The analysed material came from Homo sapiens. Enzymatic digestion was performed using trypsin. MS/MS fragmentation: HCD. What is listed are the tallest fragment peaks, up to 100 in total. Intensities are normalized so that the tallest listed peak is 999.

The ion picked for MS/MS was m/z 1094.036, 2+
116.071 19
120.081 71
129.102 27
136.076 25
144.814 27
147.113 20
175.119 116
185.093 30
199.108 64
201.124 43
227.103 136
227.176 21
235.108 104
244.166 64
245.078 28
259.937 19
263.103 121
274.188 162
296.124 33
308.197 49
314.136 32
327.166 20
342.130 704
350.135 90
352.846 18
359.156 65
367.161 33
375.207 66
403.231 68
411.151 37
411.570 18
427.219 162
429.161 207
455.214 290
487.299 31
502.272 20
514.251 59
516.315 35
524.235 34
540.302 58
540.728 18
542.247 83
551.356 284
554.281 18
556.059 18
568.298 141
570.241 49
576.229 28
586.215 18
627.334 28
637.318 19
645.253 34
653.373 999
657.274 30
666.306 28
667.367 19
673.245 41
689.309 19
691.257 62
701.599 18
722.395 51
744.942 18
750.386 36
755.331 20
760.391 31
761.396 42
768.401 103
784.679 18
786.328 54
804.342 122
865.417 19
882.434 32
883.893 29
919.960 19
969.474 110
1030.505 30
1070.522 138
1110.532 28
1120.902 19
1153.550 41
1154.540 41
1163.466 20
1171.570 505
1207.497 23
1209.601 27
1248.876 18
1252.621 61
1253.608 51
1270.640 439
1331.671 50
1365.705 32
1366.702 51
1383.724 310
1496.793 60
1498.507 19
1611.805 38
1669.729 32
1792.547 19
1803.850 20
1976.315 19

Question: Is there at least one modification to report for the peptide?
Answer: Yes, specifically deamidation on N14.

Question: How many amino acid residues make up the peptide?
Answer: 19 amino acid residues.

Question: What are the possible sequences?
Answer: DFSPEDIIVTTSNN(deam)HIEVR
Certainty: high, 98%

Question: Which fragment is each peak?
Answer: 120.08: imm F, 175.12: y1, 185.09: internal-SP, 199.11: internal-PE-CO, 201.12: internal-VT, 227.10: internal-PE, 227.18: internal-II, 235.11: a2, 245.08: internal-ED, 263.10: b2, 274.19: y2, 296.12: internal-SPE-H2O, 314.14: internal-SPE, 342.13: internal-PED, 350.14: b3, 403.23: y3, 429.16: internal-SPED, 455.21: internal-PEDI, 516.32: y4, 568.30: internal-PEDII, 576.23: b5, 653.37: y5, 667.37: internal-PEDIIV, 673.25: b6-H2O, 691.26: b6, 750.39: y6-H2O, 768.40: y6, 786.33: b7-H2O, 804.34: b7, 865.42: y7-NH3, 969.47: y8, 1070.52: y9, 1153.55: y10-H2O, 1154.54: y10-NH3, 1171.57: y10, 1252.62: y11-H2O, 1253.61: y11-NH3, 1270.64: y11, 1365.71: y12-H2O, 1366.70: y12-NH3, 1383.72: y12

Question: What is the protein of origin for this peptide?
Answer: Heat shock protein beta-7 (HSPB7, Q9UBY9), residues 90 to 108.

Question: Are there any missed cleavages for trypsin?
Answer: Missed cleavages: none.

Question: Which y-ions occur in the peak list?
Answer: y1, y2, y3, y4, y5, y6, y8, y9, y10, y11 and y12.